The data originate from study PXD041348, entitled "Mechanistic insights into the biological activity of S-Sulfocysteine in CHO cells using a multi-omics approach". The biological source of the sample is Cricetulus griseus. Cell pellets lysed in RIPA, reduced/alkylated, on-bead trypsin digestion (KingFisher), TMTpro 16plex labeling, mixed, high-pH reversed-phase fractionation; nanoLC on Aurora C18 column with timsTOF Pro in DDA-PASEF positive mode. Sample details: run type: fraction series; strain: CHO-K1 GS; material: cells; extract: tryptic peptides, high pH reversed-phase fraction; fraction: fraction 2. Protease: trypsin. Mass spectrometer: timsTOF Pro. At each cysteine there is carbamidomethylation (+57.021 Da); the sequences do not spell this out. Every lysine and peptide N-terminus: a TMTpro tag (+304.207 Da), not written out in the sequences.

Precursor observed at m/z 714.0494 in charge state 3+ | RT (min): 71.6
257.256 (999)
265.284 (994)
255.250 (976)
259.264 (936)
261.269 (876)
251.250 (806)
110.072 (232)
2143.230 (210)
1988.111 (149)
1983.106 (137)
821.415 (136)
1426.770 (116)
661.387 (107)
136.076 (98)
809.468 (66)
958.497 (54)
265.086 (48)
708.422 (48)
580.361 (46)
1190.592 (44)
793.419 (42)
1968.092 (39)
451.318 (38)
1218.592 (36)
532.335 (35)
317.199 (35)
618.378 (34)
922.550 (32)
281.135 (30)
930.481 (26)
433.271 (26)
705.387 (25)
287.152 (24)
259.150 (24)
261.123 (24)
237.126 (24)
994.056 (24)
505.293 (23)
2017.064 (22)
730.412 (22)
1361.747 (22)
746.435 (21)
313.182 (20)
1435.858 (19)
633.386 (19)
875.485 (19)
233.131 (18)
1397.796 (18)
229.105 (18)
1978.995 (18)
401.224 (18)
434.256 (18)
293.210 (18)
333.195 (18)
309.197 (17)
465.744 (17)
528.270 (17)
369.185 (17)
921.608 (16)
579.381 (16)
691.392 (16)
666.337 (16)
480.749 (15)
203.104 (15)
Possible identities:
#1 QVECHPYLTQEK: 0.90
Mods: only the fixed ones | Formula: C82[13C]14H152N20[15N]4O28S | Precursor mass error: -0.7 ppm | Matched intensity: 13% | Cleavages seen: 10 of 11 | From protein: Aldose reductase-related protein 2 (AKR1B8, O08782) | Cleavage: one end was not made by the enzyme | Residues the ladder does not order: H5-P6
Assigned peaks:
immonium H: 110.07
immonium Y: 136.08
b1: 433.27
y1: 451.32
b6(2+): 528.27
b2: 532.34
y2: 580.36
a3: 633.39
b3: 661.39
b8(2+): 666.34
y3-NH3: 691.39
y3: 708.42
a4: 793.42
y4: 809.47
b4: 821.42
y5: 922.55
a7: 1190.59
b7: 1218.59